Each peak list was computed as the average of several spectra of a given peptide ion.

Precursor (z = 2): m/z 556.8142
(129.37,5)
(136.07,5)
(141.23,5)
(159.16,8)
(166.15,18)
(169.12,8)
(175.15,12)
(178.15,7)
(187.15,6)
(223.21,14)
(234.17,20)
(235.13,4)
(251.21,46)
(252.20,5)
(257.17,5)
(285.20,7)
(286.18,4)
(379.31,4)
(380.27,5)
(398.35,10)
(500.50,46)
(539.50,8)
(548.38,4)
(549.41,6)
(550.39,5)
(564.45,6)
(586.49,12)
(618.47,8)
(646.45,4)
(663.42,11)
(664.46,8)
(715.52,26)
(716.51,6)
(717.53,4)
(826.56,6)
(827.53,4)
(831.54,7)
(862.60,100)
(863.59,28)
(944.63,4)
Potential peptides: {"LHFENLALR": "99%"}
Modifications: none | Elemental formula: C51H81N15O13 | Calculated mass: 1111.6138 Da | Residues whose order the peaks leave open: N5-L8
Ions assigned:
175.15  y1
223.21  a2
234.17  b2-NH3
251.21  b2
380.27  b3-H2O
398.35  b3
500.50  y8^2+
586.49  y5
715.52  y6
716.51  y6 13C
862.60  y7
863.59  y7 13C

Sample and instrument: Source organism: Zea mays. These are HCD spectra. Fragments were measured at unit resolution, so match them within 0.5 m/z.